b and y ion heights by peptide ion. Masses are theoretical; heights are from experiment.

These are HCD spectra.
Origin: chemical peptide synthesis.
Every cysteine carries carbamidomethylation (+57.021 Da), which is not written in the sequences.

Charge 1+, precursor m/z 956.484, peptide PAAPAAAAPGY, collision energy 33
```
* 169.097   0.37 "b(2)"
* 240.134   1.00 "b(3)"
* 336.155   0.46 "y(3)"
* 337.187   0.43 "b(4)"
* 407.193   0.14 "y(4)"
* 408.224   0.49 "b(5)"
* 479.261   0.74 "b(6)"
* 550.298   1.00 "b(7)"
* 621.336   0.55 "b(8)"
* 717.357   0.15 "y(8)"
```

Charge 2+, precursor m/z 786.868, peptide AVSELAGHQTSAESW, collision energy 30
```
* 171.113   0.18 "b(2)"
* 205.097   0.67 "y(1)"
* 258.145   0.08 "b(3)"
* 292.129   1.00 "y(2)"
* 500.271   0.11 "b(5)"
* 571.309   0.08 "b(6)"
* 765.389   0.13 "b(8)"
* 893.448   0.15 "b(9)"
* 994.495   0.16 "b(10)"
* 1081.527   0.11 "b(11)"
* 1152.564   0.13 "b(12)"
* 1281.607   0.54 "b(13)"
* 1368.639   0.12 "b(14)"
* 1402.623   0.07 "y(13)"
```